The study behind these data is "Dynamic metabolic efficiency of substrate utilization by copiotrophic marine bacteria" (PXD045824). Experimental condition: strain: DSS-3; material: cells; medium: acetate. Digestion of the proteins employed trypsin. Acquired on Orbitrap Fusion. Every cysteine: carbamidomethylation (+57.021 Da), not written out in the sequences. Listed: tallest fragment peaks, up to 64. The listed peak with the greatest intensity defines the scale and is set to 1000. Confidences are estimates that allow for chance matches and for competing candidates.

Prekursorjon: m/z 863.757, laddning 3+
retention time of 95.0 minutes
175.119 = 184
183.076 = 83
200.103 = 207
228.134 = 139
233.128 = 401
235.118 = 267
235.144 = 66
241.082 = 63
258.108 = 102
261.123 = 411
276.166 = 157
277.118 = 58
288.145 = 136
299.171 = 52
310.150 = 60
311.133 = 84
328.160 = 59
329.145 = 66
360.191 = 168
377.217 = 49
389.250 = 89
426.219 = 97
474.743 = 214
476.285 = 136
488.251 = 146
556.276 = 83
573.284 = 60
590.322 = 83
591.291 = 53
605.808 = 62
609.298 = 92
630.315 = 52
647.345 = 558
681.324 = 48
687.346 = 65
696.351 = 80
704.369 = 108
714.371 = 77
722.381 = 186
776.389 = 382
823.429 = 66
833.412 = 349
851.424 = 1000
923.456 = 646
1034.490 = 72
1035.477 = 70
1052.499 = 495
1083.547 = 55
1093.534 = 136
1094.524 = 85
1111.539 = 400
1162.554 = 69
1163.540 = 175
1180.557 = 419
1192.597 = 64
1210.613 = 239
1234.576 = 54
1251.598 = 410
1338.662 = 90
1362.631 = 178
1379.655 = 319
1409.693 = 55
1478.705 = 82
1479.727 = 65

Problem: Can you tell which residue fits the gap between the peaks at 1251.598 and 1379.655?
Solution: With a residue mass of 128.059, glutamine (Q) matches the gap of 128.057.

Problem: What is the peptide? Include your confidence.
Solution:
- HPATTTLEPYVQAQEFEGNSLTR (prob. 99%)

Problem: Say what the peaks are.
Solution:
175.119 y1
276.166 y2
389.250 y3
476.285 y4
590.322 y5
647.345 y6
776.389 y7
923.456 y8
1052.499 y9
1180.557 y10
1251.598 y11
1379.655 y12
235.118 b2
609.298 b6
722.381 b7
851.424 b8
426.219 b8^2+
474.743 b9^2+
1111.539 b10
556.276 b10^2+
1210.613 b11
605.808 b11^2+
1338.662 b12
1409.693 b13
630.315 y6-NH3
1034.490 y9-H2O
1035.477 y9-NH3
1162.554 y10-H2O
1163.540 y10-NH3
1234.576 y11-NH3
1362.631 y12-NH3
681.324 y12-H2O^2+
288.145 b3-H2O
591.291 b6-H2O
704.369 b7-H2O
833.412 b8-H2O
1093.534 b10-H2O
1192.597 b11-H2O
696.351 b13-H2O^2+
823.429 a8
1083.547 a10
200.103 int QA
228.134 int VQ
233.128 int PY-CO
258.108 int QE
261.123 int PY
277.118 int EF
299.171 int VQA
311.133 int AQE-H2O
328.160 int QAQ
329.145 int AQE
360.191 int PYV
488.251 int PYVQ
687.346 int PYVQAQ